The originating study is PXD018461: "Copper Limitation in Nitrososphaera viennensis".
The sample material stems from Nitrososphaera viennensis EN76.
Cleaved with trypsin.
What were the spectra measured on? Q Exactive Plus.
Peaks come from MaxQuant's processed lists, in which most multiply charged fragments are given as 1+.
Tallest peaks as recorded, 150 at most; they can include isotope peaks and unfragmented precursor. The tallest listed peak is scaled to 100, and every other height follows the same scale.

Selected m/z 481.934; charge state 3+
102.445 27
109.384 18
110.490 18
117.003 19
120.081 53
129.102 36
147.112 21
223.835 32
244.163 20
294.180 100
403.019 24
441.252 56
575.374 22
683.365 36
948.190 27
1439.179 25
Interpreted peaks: 147.112 y1, 294.180 y2, 441.252 y3, 683.365 y5, 129.102 y1-H2O, 120.081 F immonium
Putative IDs: {"VKFDTAVELFFK": 0.90}
Modified residues: none | Formula: C71H106N14O18 | Share of listed intensity explained: 57% | Bonds covered: 4 of 11 | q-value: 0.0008 | Protein: Transcription factor E (tfe, A0A060HLC0) | Position in protein: 126-137 | Organism: Nitrososphaera viennensis | Precursor neutral mass: 1442.780 Da | Stretches of unproven order: V1-V7, E8-L9